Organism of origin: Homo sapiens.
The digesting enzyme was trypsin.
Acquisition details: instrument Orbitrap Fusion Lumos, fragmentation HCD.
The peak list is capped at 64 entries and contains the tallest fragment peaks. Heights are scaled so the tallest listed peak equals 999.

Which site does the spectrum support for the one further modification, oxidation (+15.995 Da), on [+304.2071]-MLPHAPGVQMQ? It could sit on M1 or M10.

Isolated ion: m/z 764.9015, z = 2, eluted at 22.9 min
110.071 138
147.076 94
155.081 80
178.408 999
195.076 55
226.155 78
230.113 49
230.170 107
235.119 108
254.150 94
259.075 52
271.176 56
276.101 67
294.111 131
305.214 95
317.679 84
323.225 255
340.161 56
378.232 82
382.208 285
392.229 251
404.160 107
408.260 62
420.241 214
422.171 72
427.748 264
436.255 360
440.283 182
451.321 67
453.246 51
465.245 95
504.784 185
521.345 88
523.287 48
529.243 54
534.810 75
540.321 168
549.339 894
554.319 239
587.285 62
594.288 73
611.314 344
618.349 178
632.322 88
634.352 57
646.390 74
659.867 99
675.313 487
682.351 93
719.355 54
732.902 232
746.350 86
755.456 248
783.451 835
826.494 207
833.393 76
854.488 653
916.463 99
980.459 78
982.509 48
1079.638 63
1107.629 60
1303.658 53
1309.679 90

Fits M10, not M1: b2 at 549.339, b4 at 783.451 and b5 at 854.488. The site turns out to be M10: [+304.2071]-MLPHAPGVQM[+15.9949]Q.

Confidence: 0.99
Annotated peaks: 110.071 -> H immonium, 147.076 -> y1, 155.081 -> PG internal, 230.113 -> y2-CH4SO, 235.119 -> PH internal, 254.150 -> PGV internal, 276.101 -> y2-H2O, 294.111 -> y2, 305.214 -> intact tag, 382.208 -> PGVQ internal, 404.160 -> y3-H2O, 408.260 -> a1, 422.171 -> y3, 427.748 -> b5++, 436.255 -> b1, 504.784 -> b7++, 521.345 -> a2, 529.243 -> PGVQM[+15.9949] internal, 549.339 -> b2, 554.319 -> b8++, 611.314 -> y6-CH4SO, 618.349 -> b9++, 646.390 -> b3, 675.313 -> y6, 682.351 -> y7-CH4SO, 732.902 -> prec-CH4SO++, 746.350 -> y7, 755.456 -> a4, 783.451 -> b4, 826.494 -> a5, 854.488 -> b5, 916.463 -> y9-CH4SO, 980.459 -> y9, 1079.638 -> a8, 1107.629 -> b8